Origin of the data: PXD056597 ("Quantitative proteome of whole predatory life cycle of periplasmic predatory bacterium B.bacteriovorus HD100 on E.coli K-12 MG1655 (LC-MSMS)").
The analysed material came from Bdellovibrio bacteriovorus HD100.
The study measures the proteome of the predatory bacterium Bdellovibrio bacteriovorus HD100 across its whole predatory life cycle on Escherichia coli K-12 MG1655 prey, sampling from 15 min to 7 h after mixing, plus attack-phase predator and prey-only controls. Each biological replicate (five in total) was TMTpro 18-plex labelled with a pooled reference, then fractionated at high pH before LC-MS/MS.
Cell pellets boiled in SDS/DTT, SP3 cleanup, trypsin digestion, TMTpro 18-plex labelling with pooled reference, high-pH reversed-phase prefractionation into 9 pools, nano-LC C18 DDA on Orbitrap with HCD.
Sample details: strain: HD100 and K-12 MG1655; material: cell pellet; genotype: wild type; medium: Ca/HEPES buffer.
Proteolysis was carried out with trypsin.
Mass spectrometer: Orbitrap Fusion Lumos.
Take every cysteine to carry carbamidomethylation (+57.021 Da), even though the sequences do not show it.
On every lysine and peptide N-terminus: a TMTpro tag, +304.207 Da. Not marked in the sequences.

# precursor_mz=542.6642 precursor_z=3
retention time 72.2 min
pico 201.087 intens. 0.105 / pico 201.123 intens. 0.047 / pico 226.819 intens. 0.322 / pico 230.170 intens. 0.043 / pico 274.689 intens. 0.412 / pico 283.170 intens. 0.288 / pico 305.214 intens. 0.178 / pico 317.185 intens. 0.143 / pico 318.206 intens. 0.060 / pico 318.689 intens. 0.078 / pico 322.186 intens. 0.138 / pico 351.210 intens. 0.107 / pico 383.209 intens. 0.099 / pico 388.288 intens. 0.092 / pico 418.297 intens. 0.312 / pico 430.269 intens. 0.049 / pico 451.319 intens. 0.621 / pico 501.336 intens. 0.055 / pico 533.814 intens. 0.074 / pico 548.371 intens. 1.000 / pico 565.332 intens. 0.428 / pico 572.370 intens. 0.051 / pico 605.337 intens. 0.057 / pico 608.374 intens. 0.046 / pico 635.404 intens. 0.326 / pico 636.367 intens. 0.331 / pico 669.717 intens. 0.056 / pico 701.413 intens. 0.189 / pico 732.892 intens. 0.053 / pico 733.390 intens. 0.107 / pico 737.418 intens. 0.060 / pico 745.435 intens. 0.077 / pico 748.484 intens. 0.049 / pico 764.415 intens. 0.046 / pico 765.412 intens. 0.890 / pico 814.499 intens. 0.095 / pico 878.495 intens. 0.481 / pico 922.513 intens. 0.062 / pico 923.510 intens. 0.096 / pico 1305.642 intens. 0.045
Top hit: LM(ox)AELLSPK - 99%
Calculated monoisotopic mass: 1624.9719 Da; Error: -0.7 ppm; Species: Bdellovibrio bacteriovorus; Observed mass: 1624.971 Da
Ions assigned:
internal-AE: 201.087
internal-LS: 201.123
y2++: 274.689
intact tag: 305.214
y3++: 318.206
b1: 418.297
y1: 451.319
b2-CH4SO: 501.336
y2: 548.371
b2: 565.332
b3-CH4SO: 572.370
a3: 608.374
y3: 635.404
b3: 636.367
b4-CH4SO: 701.413
a4: 737.418
y4: 748.484
b4: 765.412
b5-CH4SO: 814.499
b5: 878.495